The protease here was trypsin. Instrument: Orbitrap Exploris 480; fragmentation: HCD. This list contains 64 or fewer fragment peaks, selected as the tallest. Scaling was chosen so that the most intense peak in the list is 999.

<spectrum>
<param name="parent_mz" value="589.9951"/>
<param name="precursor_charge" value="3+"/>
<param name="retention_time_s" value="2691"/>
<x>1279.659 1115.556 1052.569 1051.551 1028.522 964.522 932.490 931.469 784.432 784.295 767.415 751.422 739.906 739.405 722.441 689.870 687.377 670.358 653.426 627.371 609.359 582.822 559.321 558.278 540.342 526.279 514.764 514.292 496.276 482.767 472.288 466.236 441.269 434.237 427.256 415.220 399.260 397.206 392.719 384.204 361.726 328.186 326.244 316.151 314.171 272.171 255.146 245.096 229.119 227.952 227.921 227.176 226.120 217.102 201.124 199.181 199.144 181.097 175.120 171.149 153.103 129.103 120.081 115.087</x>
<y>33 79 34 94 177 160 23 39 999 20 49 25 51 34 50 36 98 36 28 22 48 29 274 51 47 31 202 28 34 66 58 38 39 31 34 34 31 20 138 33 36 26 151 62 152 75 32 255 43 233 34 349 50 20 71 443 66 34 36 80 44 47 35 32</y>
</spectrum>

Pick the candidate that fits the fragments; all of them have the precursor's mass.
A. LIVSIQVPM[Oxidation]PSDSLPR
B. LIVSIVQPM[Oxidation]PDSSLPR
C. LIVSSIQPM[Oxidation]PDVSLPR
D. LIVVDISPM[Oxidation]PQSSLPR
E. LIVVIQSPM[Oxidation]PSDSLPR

Select D (LIVVDISPM[Oxidation]PQSSLPR). Totals of matched b and y ions: 5 for A, 6 for B, 5 for C, 17 for D and 5 for E.

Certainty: secure
Explained peaks: 171.149 int. VV-CO | 175.120 y1 | 199.144 int. VV | 199.181 a2 | 201.124 int. IS | 217.102 int. PM[Oxidation]-CO | 226.120 int. PQ | 227.176 b2 | 229.119 int. DI | 245.096 int. PM[Oxidation] | 255.146 y2-NH3 | 272.171 y2 | 314.171 int. VVD | 316.151 int. DIS | 326.244 b3 | 328.186 int. VDI | 384.204 y7-NH3++ | 392.719 y7++ | 415.220 int. VDIS | 427.256 int. IVVD | 434.237 y8-CH4SO++ | 466.236 y8++ | 472.288 y4 | 482.767 y9-CH4SO++ | 514.764 y9++ | 526.279 y10-CH4SO++ | 540.342 b5 | 558.278 y10++ | 559.321 y5 | 653.426 b6 | 670.358 y6-NH3 | 687.377 y6 | 722.441 b7-H2O | 784.432 y7 | 931.469 y8 | 964.522 y9-CH4SO | 1028.522 y9 | 1051.551 y10-CH4SO | 1115.556 y10 | 1279.659 b12-NH3